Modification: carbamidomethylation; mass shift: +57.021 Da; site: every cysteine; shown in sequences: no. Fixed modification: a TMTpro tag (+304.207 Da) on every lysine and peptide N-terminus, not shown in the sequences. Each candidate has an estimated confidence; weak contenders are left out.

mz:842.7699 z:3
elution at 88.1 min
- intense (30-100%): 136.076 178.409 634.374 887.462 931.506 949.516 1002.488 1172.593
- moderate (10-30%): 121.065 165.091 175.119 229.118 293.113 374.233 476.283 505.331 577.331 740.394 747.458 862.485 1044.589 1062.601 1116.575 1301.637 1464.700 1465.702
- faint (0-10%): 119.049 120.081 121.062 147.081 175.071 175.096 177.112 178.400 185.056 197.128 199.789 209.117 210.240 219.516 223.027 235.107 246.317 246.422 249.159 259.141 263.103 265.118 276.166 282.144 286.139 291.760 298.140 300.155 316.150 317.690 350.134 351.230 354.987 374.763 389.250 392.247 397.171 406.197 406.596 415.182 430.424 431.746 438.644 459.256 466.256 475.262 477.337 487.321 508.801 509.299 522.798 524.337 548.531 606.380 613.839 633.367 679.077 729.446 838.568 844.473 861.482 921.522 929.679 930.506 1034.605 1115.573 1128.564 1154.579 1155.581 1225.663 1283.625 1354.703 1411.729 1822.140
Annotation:
y1 +R: 175.119
y2 +T: 276.166
y3 +I: 389.250
y4 +S: 476.283
y5 +T: 577.331
y6 +Y: 740.394
y7 +F: 887.462
y8 +D: 1002.488
y9 +I: 1115.573
y10 +G: 1172.593
y11 +E: 1301.637
y12 +Y: 1464.700
b1 +S: 392.247
b2 +I: 505.331
b3 +E: 634.374
b4 +I: 747.458
b5 +D: 862.485
b6 +S: 949.516
b7 +L: 1062.601
b8 +Y: 1225.663
b9 +E: 1354.703
b10 +G: 1411.729
y2-NH3: 259.141
y4-NH3: 459.256
y10-H2O: 1154.579
y11-H2O: 1283.625
b2-H2O: 487.321
b4-H2O: 729.446
b5-H2O: 844.473
b6-H2O: 931.506
b7-H2O: 1044.589
a2: 477.337
a3: 606.380
a6: 921.522
a7: 1034.605
internal ID: 229.118
internal DF-CO: 235.107
internal DF: 263.103
internal YT: 265.118
internal EGI-H2O: 282.144
internal GID: 286.139
internal YE: 293.113
internal IDS-H2O: 298.140
internal EGI: 300.155
internal IDS: 316.150
internal YEG: 350.134
internal LYE: 406.197
internal EGID: 415.182
F immonium: 120.081
Y immonium: 136.076
y9+i: 1116.575
y12+i: 1465.702
Suggested sequence: SIEIDSLYEGIDFYTSITR
Probability: 99%
Other contenders: none
Precursor error: +0.7 ppm; Intensity explained: 73%; Backbone bonds with an ion: 18 of 18; Protein match: Heat shock cognate 71 kDa protein (HSPA8, P11142); Neutral mass: 2525.288 Da; Cleavage: one end was not made by the enzyme; Order not fixed by the main ion series: none

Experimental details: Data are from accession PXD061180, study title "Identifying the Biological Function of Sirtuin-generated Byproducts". Organism of origin: Homo sapiens. Digestion: trypsin. Data were collected with HCD fragmentation on Orbitrap Fusion Lumos.